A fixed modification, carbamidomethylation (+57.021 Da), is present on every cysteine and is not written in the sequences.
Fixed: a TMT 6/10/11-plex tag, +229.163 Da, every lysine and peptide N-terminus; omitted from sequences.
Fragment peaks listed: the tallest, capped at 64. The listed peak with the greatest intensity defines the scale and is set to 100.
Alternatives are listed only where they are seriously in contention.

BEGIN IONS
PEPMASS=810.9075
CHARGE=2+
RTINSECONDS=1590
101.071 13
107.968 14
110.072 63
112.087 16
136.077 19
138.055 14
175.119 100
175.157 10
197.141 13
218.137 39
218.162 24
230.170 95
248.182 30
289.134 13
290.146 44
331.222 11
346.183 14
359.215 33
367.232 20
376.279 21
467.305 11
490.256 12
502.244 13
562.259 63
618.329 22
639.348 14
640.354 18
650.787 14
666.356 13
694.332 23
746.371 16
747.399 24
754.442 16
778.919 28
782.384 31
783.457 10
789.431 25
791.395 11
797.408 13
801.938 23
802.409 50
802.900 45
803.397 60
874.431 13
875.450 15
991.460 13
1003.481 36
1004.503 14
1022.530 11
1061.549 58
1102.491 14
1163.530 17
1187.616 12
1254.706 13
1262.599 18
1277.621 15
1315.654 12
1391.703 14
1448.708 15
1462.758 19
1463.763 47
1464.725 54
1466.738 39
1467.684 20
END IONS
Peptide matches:
- EMQQQELAQMR - secure, 99%
Modifications: only the fixed ones | Mass error: +2.6 ppm | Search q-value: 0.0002
Peak labels: 175.119 y1 +R, 618.329 y5, 875.450 y7 +QE, 502.244 y8++ +Q, 1262.599 y10 +MQ, 359.215 b1 +E, 490.256 b2 +M, 746.371 b4 +QQ, 874.431 b5 +Q, 1003.481 b6 +E, 1187.616 b8 +LA, 1315.654 b9 +Q, 289.134 y2-NH3, 331.222 a1, 101.071 imm Q, 112.087 imm R-NH3, 230.170 intact tag

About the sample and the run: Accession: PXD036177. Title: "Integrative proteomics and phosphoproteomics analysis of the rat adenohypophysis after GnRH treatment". Derived from Rattus norvegicus. Recorded for this sample: material: adenohypophysis; multiplexed conditions: negative control and GnRH (gonadorelin) treated. Digestion protease: trypsin. Tandem mass spectra were obtained on Q Exactive HF by means of HCD fragmentation.